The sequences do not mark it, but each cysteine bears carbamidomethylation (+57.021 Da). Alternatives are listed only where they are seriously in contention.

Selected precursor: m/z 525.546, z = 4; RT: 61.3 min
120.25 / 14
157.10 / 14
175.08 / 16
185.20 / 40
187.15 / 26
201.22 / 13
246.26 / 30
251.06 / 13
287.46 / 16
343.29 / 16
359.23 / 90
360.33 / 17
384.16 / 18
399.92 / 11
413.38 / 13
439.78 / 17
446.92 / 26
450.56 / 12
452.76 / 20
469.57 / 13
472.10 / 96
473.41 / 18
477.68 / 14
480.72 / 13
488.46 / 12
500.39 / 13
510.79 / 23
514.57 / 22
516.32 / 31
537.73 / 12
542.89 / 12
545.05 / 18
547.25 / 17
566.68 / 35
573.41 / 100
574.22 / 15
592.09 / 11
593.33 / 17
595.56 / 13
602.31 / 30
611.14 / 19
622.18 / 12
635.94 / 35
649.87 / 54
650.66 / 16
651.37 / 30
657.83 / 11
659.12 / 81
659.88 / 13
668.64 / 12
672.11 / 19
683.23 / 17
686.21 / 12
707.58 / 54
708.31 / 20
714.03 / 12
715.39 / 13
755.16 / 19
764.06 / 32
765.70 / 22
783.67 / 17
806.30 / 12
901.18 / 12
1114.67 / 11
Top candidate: LALDTHKDHLGDPLTILAR
Conf.: 0.99
Formula: C93H155N27O28
Monoisotopic mass: 2098.1535 Da
Matched intensity: 51%
Bond coverage: 10 of 18
Assignments:
120.25 / 14 "n/a"
157.10 / 14 "y1-H2O or a2"
175.08 / 16 "y1"
185.20 / 40 "b2"
187.15 / 26 "n/a"
201.22 / 13 "n/a"
246.26 / 30 "y2"
251.06 / 13 "n/a"
287.46 / 16 "y5++"
343.29 / 16 "n/a"
359.23 / 90 "y3"
360.33 / 17 "y3 iso1"
384.16 / 18 "n/a"
399.92 / 11 "n/a"
413.38 / 13 "b4"
439.78 / 17 "n/a"
446.92 / 26 "n/a"
450.56 / 12 "n/a"
452.76 / 20 "n/a"
469.57 / 13 "n/a"
472.10 / 96 "b13+++"
473.41 / 18 "n/a"
477.68 / 14 "n/a"
480.72 / 13 "n/a"
488.46 / 12 "n/a"
500.39 / 13 "n/a"
510.79 / 23 "n/a"
514.57 / 22 "n/a"
516.32 / 31 "b9++"
537.73 / 12 "n/a"
542.89 / 12 "n/a"
545.05 / 18 "n/a"
547.25 / 17 "n/a"
566.68 / 35 "n/a"
573.41 / 100 "y5"
574.22 / 15 "y5 iso1"
592.09 / 11 "n/a"
593.33 / 17 "n/a"
595.56 / 13 "n/a"
602.31 / 30 "n/a"
611.14 / 19 "n/a"
622.18 / 12 "n/a"
635.94 / 35 "n/a"
649.87 / 54 "b12-H2O++"
650.66 / 16 "n/a"
651.37 / 30 "b6"
657.83 / 11 "n/a"
659.12 / 81 "b12++"
659.88 / 13 "n/a"
668.64 / 12 "n/a"
672.11 / 19 "n/a"
683.23 / 17 "n/a"
686.21 / 12 "n/a"
707.58 / 54 "b13++"
708.31 / 20 "n/a"
714.03 / 12 "n/a"
715.39 / 13 "n/a"
755.16 / 19 "b14-H2O++"
764.06 / 32 "b14++"
765.70 / 22 "n/a"
783.67 / 17 "y7"
806.30 / 12 "n/a"
901.18 / 12 "n/a"
1114.67 / 11 "n/a"

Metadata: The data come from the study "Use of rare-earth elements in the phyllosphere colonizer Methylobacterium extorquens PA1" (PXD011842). The specimen is from Methylorubrum extorquens PA1. Experimental condition: strain: PA1; material: bacterial cells. enzyme=trypsin. Spectra from Orbitrap Fusion, fragmentation method HCD. Fragment masses are of low resolution, good to about 0.5 m/z.